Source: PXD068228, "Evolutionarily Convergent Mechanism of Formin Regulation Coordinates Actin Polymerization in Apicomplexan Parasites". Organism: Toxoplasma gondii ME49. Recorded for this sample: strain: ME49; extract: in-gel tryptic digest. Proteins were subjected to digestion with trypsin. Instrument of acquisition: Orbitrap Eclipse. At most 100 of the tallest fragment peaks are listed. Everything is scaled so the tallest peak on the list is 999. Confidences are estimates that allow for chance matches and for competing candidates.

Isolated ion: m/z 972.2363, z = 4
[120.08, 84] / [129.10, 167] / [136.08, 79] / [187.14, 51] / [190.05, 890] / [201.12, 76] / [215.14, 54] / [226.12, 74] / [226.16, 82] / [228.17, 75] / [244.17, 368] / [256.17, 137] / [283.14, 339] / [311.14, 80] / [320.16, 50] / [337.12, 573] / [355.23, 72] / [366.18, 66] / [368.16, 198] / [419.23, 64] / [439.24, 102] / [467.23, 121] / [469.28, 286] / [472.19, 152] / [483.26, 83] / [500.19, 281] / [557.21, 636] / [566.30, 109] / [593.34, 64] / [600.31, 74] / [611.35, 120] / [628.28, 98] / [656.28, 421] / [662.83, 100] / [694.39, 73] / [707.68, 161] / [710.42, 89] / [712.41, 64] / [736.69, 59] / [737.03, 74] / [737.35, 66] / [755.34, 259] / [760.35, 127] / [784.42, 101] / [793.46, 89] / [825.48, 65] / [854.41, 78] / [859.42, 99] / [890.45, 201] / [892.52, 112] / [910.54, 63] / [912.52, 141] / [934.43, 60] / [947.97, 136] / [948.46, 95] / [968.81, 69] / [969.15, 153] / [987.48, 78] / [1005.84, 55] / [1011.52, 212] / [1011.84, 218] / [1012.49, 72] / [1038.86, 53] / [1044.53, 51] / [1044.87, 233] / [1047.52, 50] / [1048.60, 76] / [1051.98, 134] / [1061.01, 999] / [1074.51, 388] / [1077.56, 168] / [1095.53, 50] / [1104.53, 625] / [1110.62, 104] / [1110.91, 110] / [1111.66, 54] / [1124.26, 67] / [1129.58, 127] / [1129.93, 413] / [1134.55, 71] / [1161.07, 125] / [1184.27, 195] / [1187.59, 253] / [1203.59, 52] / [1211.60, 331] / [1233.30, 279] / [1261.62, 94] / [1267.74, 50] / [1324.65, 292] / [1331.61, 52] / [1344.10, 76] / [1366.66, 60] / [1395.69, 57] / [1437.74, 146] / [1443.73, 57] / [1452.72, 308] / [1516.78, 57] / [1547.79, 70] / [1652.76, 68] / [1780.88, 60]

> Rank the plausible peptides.
[Acetyl]-M[Oxidation]FYGVVVKPGQTVTLSPEDGGEVLHLSQVC[Carbamidomethyl]MPQPK
ID confidence: 0.99

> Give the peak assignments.
y2 (244.17), y4 (469.28), y5 (600.31), y6 (760.35), y7 (859.42), y8 (987.48), y9 (1074.51), y10 (1187.59), y11 (1324.65), y11^2 (662.83), y12 (1437.74), y16^2 (890.45), y17^2 (947.97), y18^2 (1012.49), y19^2 (1061.01), y19^3 (707.68), y20^2 (1104.53), y20^3 (736.69), y21^2 (1161.07), y22^2 (1211.60), y27^2 (1452.72), y27^3 (968.81), y28^2 (1516.78), y29^3 (1044.53), y30^3 (1077.56), y32^3 (1129.58), b1 (190.05), b2 (337.12), b3 (500.19), b4 (557.21), b5 (656.28), b6 (755.34), b7 (854.41), y1-H2O (129.10), y2-H2O (226.16), y20-H2O^2 (1095.53), y25-H2O^2 (1366.66), y26-NH3^2 (1395.69), y27-H2O^2 (1443.73), b14-H2O (1547.79), a3 (472.19), a5 (628.28), int TL-CO (187.14), int TV (201.12), int TL (215.14), int PQ (226.12), int VK (228.17), int GVV (256.17), int FY-CO (283.14), int FY (311.14), int YGV (320.16), int GVVV (355.23), int FYG (368.16), int YGVV (419.23), int FYGV (467.23), int PGQTV (483.26), Imm-F (120.08), Imm-Y (136.08), y27^3 M+1 (969.15)

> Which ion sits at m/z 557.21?
m/z 557.21: b4, the first 4 residues (MFYG), charge 1+.

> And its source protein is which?
Nuclear factor NF3 (TGME49_260440, A0A125YQM3), residues 1 to 35.

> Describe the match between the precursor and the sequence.
Against the calculated m/z of 972.2361, the error is +0.3 ppm.

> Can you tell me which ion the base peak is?
You are looking at y19^2 at m/z 1061.01, which corresponds to the last 19 residues (PEDGGEVLHLSQVCMPQPK), charge 2+.